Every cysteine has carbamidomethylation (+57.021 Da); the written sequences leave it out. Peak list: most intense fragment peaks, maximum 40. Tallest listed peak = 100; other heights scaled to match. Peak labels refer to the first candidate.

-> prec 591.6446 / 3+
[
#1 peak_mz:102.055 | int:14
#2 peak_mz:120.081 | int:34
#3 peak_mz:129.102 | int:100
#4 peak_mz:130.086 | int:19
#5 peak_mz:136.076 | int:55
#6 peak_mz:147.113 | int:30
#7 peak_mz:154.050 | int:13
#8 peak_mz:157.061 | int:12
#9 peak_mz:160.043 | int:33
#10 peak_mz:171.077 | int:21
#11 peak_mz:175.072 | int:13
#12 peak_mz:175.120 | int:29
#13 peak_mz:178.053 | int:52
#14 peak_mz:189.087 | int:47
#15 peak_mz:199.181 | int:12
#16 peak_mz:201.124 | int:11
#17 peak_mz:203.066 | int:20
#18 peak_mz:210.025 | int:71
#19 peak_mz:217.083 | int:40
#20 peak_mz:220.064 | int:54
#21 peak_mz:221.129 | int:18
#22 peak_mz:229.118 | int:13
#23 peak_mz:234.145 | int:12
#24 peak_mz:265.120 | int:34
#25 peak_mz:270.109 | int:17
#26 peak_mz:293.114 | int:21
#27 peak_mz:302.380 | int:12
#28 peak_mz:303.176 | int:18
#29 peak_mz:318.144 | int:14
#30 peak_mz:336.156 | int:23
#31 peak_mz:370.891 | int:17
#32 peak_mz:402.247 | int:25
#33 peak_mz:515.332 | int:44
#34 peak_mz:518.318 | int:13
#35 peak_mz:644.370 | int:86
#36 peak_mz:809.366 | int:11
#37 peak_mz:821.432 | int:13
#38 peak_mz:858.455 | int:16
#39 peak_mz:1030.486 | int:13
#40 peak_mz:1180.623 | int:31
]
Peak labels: y1 at 175.12 | y2 at 303.18 | y3 at 402.25 | y4 at 515.33 | y5 at 644.37 | y11 at 1180.62 | b2 at 217.08 | b10 at 1030.49 | a2 at 189.09 | internal-PGD at 270.11 | Imm-E at 102.06 | Imm-F at 120.08
Call: SETFKPAPGDVELVQR
How sure: almost certain, 99%
Mods: none
Molecular formula: C78H125N21O26
Calculated monoisotopic mass: 1771.9105 Da
Precursor error: +0.8 ppm
Cleavages seen: 8 of 15
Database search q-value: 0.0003
Precursor neutral mass: 1771.912 Da
Residues the ladder does not order: S1-E2, T3-K5, P6-D10

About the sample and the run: The protein sample was treated with trypsin for digestion. Measurements were performed with Orbitrap Fusion as the instrument. Note that fragments of known charge are reported as if singly charged.